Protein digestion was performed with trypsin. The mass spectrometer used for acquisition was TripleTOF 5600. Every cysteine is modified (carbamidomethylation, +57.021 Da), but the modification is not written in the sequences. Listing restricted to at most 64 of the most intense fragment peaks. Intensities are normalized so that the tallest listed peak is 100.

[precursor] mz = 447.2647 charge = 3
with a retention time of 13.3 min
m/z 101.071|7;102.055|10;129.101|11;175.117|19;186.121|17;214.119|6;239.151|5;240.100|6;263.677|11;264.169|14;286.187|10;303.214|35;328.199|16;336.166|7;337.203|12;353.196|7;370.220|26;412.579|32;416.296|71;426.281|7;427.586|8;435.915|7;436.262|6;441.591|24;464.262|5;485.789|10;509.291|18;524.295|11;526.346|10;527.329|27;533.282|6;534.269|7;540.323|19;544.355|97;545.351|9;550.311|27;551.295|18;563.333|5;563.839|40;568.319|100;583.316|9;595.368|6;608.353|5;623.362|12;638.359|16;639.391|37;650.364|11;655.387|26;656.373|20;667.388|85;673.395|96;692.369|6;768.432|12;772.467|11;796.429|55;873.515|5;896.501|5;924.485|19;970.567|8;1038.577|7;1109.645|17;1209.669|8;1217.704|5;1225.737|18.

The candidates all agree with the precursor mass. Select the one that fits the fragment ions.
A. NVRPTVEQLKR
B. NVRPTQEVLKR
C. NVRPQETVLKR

The peptide is NVRPTVEQLKR (A).

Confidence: very strong, 99%
Ions assigned:
101.071: imm(Q)
102.055: imm(E)
175.117: y1
186.121: a2
214.119: b2
264.169: y4-NH3++
286.187: y2-NH3
303.214: y2
328.199: y5-H2O++
337.203: y5++
353.196: b3-NH3
370.220: b3
416.296: y3
441.591: p-NH3+++
485.789: y8++
526.346: y4-H2O
527.329: y4-NH3
540.323: a5
544.355: y4
550.311: b5-H2O
551.295: b5-NH3
563.839: y9++
568.319: b5
639.391: a6
650.364: b6-NH3
655.387: y5-H2O
656.373: y5-NH3
667.388: b6
673.395: y5
768.432: a7
772.467: y6
796.429: b7
873.515: y7
924.485: b8
970.567: y8
1109.645: y9-NH3
1225.737: y10